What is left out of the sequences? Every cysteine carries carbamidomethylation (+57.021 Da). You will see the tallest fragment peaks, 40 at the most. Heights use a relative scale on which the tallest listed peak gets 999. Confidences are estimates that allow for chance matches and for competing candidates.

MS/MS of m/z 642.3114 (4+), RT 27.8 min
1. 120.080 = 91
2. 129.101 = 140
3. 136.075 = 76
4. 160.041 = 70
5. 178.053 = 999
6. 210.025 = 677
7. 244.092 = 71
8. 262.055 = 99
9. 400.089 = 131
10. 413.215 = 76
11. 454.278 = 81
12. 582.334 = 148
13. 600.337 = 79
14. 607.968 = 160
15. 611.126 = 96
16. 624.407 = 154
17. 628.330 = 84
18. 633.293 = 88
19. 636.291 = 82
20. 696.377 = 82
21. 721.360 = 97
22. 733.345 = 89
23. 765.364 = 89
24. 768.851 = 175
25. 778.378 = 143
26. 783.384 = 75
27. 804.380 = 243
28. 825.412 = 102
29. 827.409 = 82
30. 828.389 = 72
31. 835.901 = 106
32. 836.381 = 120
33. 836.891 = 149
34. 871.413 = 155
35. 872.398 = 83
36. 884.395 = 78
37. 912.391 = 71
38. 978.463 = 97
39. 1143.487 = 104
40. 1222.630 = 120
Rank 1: RPSIQNEADNGLSNDKYTVAM(+15.99)AR
Estimated confidence: fairly confident, 90%
PTMs: oxidation on M21
Molecular formula: C105H172N34O39S
Mass error: -3.0 ppm
Matched intensity: 20%
Bond coverage: 8 of 22
Neutral mass: 2565.216 Da
Residues the ladder does not order: R1-I4, G11-K16, Y17-R23
Matched peaks:
1. 120.080 = 91 unknown
2. 129.101 = 140 unknown
3. 136.075 = 76 immonium Y
4. 160.041 = 70 unknown
5. 178.053 = 999 unknown
6. 210.025 = 677 unknown
7. 244.092 = 71 unknown
8. 262.055 = 99 unknown
9. 400.089 = 131 unknown
10. 413.215 = 76 b7^2
11. 454.278 = 81 b4
12. 582.334 = 148 b5
13. 600.337 = 79 unknown
14. 607.968 = 160 unknown
15. 611.126 = 96 unknown
16. 624.407 = 154 unknown
17. 628.330 = 84 unknown
18. 633.293 = 88 unknown
19. 636.291 = 82 unknown
20. 696.377 = 82 b6
21. 721.360 = 97 y13^2
22. 733.345 = 89 unknown
23. 765.364 = 89 unknown
24. 768.851 = 175 unknown
25. 778.378 = 143 y14^2
26. 783.384 = 75 unknown
27. 804.380 = 243 unknown
28. 825.412 = 102 b7
29. 827.409 = 82 y7
30. 828.389 = 72 unknown
31. 835.901 = 106 y15^2
32. 836.381 = 120 unknown
33. 836.891 = 149 unknown
34. 871.413 = 155 y16^2
35. 872.398 = 83 unknown
36. 884.395 = 78 unknown
37. 912.391 = 71 unknown
38. 978.463 = 97 unknown
39. 1143.487 = 104 unknown
40. 1222.630 = 120 unknown

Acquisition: Digested with trypsin. Tandem mass spectra were obtained on LTQ Orbitrap Elite by means of HCD fragmentation.